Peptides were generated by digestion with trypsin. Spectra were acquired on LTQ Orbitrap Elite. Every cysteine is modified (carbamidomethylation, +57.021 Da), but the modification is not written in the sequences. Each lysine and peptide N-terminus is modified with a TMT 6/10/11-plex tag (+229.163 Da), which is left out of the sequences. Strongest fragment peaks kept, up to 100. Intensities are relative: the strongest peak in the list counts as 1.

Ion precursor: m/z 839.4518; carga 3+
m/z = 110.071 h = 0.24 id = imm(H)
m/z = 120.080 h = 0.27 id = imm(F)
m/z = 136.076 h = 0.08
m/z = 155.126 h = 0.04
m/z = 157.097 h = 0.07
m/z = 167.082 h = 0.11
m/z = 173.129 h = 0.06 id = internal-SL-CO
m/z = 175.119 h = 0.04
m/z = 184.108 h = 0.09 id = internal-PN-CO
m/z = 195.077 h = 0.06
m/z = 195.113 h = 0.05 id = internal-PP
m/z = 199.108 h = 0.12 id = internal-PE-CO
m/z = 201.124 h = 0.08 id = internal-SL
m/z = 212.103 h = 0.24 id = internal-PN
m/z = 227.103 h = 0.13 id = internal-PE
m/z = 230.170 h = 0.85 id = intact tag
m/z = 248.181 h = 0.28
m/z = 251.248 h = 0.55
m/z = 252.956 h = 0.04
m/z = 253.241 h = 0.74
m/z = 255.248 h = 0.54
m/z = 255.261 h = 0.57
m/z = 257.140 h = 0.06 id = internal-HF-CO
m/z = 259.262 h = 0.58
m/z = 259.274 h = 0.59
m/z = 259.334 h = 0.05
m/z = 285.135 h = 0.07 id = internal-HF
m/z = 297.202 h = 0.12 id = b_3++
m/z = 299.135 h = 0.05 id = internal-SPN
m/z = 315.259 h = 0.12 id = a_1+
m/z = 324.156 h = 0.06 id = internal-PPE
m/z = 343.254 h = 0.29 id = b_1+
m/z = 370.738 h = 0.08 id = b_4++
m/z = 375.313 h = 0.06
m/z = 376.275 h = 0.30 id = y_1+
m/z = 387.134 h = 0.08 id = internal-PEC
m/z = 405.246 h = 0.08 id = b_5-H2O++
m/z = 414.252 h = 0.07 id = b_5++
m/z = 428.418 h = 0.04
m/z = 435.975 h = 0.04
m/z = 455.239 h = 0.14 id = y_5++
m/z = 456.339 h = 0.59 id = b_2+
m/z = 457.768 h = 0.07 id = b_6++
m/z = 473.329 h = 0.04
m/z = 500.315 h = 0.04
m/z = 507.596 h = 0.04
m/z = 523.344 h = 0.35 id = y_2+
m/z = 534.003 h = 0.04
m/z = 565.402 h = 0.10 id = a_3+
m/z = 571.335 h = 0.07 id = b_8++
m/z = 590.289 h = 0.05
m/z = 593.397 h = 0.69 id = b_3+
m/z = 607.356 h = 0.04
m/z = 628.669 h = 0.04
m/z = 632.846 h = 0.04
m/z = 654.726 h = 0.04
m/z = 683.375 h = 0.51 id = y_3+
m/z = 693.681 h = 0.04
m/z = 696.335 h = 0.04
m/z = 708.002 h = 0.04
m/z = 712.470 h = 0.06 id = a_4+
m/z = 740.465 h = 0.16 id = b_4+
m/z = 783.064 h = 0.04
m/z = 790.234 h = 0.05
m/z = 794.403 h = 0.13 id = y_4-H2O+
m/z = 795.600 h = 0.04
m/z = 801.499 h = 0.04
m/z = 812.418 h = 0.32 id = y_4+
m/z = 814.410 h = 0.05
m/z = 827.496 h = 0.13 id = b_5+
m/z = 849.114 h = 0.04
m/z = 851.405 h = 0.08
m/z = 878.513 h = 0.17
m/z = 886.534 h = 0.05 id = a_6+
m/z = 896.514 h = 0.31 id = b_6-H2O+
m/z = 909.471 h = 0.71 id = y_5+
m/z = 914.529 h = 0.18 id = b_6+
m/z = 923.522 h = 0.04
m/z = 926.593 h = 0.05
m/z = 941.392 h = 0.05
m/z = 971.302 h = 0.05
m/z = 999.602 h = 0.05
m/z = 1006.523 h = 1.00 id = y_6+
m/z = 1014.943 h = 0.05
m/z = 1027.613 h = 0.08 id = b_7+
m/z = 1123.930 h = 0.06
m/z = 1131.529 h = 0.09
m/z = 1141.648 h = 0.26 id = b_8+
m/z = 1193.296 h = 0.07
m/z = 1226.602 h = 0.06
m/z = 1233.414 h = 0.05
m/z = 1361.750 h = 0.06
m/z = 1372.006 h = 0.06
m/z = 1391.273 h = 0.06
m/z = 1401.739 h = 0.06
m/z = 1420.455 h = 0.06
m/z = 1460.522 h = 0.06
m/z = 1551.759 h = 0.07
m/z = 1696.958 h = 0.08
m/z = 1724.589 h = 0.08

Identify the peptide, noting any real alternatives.
LLHFSSLNASPNPPECFK (prob. 99%)

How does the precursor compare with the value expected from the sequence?
The computed m/z is 839.4506; the error is therefore +1.5 ppm.

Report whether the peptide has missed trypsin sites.
No missed cleavages.